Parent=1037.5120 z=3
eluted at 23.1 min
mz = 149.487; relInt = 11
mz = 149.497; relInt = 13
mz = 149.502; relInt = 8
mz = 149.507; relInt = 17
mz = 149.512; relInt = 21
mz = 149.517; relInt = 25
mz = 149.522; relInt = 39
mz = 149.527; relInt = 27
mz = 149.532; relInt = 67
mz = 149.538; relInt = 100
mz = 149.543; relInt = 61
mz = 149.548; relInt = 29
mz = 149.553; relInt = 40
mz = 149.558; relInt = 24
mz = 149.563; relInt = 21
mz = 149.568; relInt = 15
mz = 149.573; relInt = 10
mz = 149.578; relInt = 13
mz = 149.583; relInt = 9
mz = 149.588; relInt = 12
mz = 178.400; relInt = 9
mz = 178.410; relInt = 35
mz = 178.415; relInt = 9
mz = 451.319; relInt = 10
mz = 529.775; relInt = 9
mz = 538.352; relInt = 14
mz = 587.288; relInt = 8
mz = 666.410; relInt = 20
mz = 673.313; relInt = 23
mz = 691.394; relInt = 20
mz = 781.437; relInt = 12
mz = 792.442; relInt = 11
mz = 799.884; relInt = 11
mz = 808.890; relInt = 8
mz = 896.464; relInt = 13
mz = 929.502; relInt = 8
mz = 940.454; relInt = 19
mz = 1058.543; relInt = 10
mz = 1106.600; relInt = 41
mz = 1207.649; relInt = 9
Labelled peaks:
451.32: y1
529.78: b7²⁺
538.35: y2
587.29: b8²⁺
666.41: y4
673.31: b10²⁺
691.39: b4
781.44: y5
792.44: b5
799.88: b13-H2O²⁺
808.89: b13²⁺
896.46: y6
929.50: b6
1058.54: b7
1106.60: y8
1207.65: y9
Suggested sequence: (+304.21)-AVTDTHEN(+0.98)GDLGTASETPLDDGASK(+304.21)
Probability: 98%
PTMs: a TMTpro tag on the N-terminus, deamidation on N8 and a TMTpro tag on K25
Calculated mass: 3109.5184 Da
Mass error: -1.4 ppm
Share of listed intensity explained: 26%
Protein: Golgi-associated PDZ and coiled-coil motif-containing protein (GOPC, Q9HD26)
Residues: 425-449
Precursor neutral mass: 3109.514 Da
Order taken from the database: A1-D4, G9-D10, L11-T13, A14-E16, P18-L19, G22-A23

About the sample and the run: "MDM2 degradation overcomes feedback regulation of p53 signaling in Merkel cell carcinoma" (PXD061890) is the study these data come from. The biological source of the sample is Homo sapiens. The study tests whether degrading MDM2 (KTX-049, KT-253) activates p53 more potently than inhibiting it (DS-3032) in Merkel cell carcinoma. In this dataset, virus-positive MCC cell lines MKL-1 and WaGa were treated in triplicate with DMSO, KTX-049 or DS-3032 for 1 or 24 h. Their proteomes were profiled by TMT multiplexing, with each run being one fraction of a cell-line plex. Proteins were digested with trypsin. Data were collected with HCD fragmentation on Orbitrap Fusion Lumos.